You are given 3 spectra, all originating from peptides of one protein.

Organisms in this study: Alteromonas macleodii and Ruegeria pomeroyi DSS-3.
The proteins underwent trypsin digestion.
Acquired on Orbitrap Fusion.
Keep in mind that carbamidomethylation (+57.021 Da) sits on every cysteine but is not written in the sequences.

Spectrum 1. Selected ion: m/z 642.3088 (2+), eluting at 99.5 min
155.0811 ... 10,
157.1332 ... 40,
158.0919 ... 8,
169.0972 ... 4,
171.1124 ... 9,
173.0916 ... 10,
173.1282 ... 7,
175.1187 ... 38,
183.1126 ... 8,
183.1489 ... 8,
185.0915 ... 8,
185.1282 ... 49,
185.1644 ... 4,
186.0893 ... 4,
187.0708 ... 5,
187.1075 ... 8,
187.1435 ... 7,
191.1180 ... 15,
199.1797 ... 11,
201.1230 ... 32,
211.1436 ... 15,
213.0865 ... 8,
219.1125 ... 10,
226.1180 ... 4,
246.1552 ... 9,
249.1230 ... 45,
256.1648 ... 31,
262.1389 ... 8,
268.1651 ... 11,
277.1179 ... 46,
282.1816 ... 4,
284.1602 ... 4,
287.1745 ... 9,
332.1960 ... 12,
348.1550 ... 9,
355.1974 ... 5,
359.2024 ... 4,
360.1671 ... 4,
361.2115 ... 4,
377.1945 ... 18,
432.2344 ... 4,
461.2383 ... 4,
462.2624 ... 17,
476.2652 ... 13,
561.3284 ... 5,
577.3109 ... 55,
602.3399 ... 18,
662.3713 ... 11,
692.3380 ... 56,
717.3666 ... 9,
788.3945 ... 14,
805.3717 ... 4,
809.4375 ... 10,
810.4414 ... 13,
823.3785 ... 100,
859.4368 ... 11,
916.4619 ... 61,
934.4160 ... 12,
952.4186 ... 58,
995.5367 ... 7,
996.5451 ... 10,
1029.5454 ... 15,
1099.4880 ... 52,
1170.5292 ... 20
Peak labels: 175.12 [y1], 246.16 [y2], 377.19 [y3], 476.27 [y4], 577.31 [y5], 692.34 [y6], 823.38 [y7], 952.42 [y8], 1099.49 [y9], 1170.53 [y10], 185.13 [b2], 332.20 [b3], 461.24 [b4], 158.09 [y1-NH3], 360.17 [y3-NH3], 805.37 [y7-H2O], 934.42 [y8-H2O], 157.13 [a2], 173.13 [int. TV-CO], 183.11 [int. TV-H2O], 191.12 [int. AF-CO], 201.12 [int. TV], 219.11 [int. AF], 249.12 [int. FE-CO], 277.12 [int. FE], 348.16 [int. AFE]
Peptide call: LAFEMDTVMAR
Confidence: high
Likely co-fragmented peptide: AALIGAADAVWAR, charge 2, m/z 642.86; its peaks: 256.16 [b3], 432.23 [y3], 602.34 [y5], 717.37 [y6], 859.44 [y8], 916.46 [y9], 1029.55 [y10]

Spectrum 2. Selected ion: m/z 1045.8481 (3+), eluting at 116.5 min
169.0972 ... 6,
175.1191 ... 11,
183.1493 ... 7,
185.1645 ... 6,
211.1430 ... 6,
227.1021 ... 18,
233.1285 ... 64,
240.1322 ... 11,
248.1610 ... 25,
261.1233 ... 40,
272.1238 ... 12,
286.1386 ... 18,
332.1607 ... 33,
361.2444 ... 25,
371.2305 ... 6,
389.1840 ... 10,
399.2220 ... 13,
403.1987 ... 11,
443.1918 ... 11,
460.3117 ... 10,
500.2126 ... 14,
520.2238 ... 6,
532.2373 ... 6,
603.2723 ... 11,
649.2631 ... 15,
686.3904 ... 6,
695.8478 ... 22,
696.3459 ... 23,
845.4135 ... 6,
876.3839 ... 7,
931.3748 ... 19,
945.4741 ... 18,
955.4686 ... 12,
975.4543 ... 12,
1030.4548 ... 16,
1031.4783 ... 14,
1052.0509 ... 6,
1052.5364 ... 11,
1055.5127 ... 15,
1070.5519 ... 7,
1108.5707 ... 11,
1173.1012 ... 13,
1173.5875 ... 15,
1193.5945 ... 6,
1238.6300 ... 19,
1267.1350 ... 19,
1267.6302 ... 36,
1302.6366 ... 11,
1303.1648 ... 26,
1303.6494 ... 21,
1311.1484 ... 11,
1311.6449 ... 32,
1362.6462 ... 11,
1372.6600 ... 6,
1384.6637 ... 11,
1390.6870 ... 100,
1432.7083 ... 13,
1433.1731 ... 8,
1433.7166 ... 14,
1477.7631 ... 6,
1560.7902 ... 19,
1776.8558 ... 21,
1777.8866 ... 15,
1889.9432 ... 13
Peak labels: 248.16 [y2], 361.24 [y3], 460.31 [y4], 1055.51 [y9], 1390.69 [y12], 695.85 [y12++], 1560.79 [y14], 845.41 [y15++], 1776.86 [y16], 1889.94 [y17], 945.47 [y17++], 1052.05 [y19++], 1108.57 [y20++], 1173.10 [y21++], 1238.63 [y22++], 1267.14 [y23++], 1302.64 [y24++], 1432.71 [y26++], 955.47 [y26+++], 272.12 [b3], 532.24 [b5], 603.27 [b6], 1372.66 [y12-H2O], 332.16 [int. PYA], 389.18 [int. PYAG], 520.22 [int. PYAGM], 649.26 [int. PYAGME], 696.35 [y12++ iso1], 1267.63 [y23++ iso1]
Peptide call: AAEPYAGMEINVLSEGIPTHSYESEVLTK
Confidence: high

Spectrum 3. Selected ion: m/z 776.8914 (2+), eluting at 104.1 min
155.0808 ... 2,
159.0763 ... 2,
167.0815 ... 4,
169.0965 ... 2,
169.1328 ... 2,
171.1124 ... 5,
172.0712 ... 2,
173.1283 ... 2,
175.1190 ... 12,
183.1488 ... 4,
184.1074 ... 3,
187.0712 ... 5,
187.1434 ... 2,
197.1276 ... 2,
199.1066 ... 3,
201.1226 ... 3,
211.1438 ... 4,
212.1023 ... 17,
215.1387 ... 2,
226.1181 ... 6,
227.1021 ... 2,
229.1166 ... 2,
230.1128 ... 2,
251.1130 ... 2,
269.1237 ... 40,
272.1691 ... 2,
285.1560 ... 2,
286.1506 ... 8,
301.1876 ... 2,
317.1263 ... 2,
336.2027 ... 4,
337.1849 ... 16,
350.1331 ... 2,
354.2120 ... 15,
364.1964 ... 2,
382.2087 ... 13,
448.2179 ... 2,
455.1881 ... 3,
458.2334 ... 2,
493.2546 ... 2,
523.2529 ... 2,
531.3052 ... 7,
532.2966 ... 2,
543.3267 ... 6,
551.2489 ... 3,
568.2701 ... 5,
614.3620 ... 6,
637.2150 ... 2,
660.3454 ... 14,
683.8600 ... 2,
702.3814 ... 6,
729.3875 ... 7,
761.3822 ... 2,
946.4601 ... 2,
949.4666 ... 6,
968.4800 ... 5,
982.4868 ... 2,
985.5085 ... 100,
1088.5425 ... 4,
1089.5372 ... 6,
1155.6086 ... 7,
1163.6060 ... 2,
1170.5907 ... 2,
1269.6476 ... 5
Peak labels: 175.12 [y1], 531.31 [y4], 660.35 [y5], 985.51 [y8], 493.25 [y8++], 1155.61 [y10], 1269.65 [y11], 683.86 [y12++], 187.07 [b2], 455.19 [b5], 568.27 [b6], 968.48 [y8-NH3], 551.25 [b6-NH3], 761.38 [b8-NH3], 159.08 [a2], 171.11 [int. GI], 172.07 [int. NG], 183.15 [int. IP-CO], 184.11 [int. PN-CO], 199.11 [int. EP-CO], 201.12 [int. ID-CO], 211.14 [int. IP], 212.10 [int. PN], 227.10 [int. EP], 229.12 [int. ID], 269.12 [int. PNG], 285.16 [int. NGI], 382.21 [int. PNGI]
Peptide call: GEPNGIPIDEWGIR
Confidence: high

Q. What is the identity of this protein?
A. Sugar ABC transporter, periplasmic sugar-binding protein (SPO0608, Q5LVT7, Ruegeria pomeroyi).

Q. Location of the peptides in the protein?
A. AAEPYAGMEINVLSEGIPTHSYESEVLTK (70-98), GEPNGIPIDEWGIR (284-297), LAFEMDTVMAR (523-533).

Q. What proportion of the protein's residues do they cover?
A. Sequence coverage: 54/592 residues, 9%.